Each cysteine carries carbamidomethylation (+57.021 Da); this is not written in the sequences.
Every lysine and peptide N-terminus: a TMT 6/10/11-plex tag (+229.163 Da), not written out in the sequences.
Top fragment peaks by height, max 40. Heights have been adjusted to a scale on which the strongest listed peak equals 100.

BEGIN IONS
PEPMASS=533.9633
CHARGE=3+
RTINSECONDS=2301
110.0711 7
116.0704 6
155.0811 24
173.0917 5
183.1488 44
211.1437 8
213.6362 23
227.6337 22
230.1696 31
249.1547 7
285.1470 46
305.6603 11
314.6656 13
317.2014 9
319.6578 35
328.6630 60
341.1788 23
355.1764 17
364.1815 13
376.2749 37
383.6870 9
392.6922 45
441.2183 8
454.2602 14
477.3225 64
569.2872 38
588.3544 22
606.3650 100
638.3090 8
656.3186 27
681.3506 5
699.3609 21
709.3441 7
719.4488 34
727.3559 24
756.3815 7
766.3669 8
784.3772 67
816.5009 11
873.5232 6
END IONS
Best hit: SHDSAGPIETK
Confidence: very strong, 99%
Also possible: none in contention
Modified residues: only the fixed ones; Elemental formula: C63[13C]8H116N16[15N]2O23; Share of listed intensity explained: 90%; Cleavages seen: 10 of 10; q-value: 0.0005; Termini: one end was not made by the enzyme
Labelled peaks:
- y_1, 376.2749
- y_2, 477.3225
- y_3, 606.3650
- y_4, 719.4488
- y_5, 816.5009
- y_6, 873.5232
- b_1, 317.2014
- b_2, 454.2602
- b_2 2+, 227.6337
- b_3, 569.2872
- b_3 2+, 285.1470
- b_4, 656.3186
- b_4 2+, 328.6630
- b_5, 727.3559
- b_5 2+, 364.1815
- b_6, 784.3772
- b_6 2+, 392.6922
- b_7 2+, 441.2183
- y_3-H2O, 588.3544
- b_4-H2O, 638.3090
- b_4-H2O 2+, 319.6578
- b_5-H2O, 709.3441
- b_5-H2O 2+, 355.1764
- b_6-H2O, 766.3669
- b_6-H2O 2+, 383.6870
- a_5, 699.3609
- a_6, 756.3815
- internal GP, 155.0811
- internal PI-CO, 183.1488
- internal PI, 211.1437
- immonium H, 110.0711
- cleaved tag, 230.1696

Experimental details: The sample was prepared from Drosophila melanogaster. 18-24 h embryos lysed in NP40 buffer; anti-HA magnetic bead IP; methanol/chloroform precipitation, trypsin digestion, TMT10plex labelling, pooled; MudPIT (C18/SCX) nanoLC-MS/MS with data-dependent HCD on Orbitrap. Sample conditions: material: embryos; time: 18-24 h after egg laying; extract: anti-HA immunoprecipitation; mixed conditions: BRWD3-HA IP and Oregon-R control IP, 3 replicates each. Digestion: trypsin. Instrument: Orbitrap Fusion, HCD.